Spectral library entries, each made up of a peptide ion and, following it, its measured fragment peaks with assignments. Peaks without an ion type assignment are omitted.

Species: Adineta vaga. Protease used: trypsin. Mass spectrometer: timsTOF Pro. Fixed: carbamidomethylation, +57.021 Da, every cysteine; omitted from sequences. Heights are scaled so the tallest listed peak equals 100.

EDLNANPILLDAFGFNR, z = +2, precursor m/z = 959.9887
(300.1297, 9) int NAN, (454.1933, 17) b4-H2O, (472.2076, 9) b4, (493.2501, 25) y4, (525.2338, 26) b5-H2O,
(543.2416, 60) b5, (629.2944, 9) a6, (639.2769, 31) b6-H2O, (640.2571, 31) b6-NH3, (640.3223, 20) y5,
(657.2864, 72) b6, (711.3574, 30) y6, (754.3380, 11) b7, (826.3806, 67) y7, (867.4281, 21) b8,
(939.4686, 59) y8, (1052.5541, 62) y9, (1262.6870, 100) y11, (1376.7358, 27) y12, (1447.7721, 11) y13,
(1674.9010, 7) y15
Assignment confidence: firm, 99%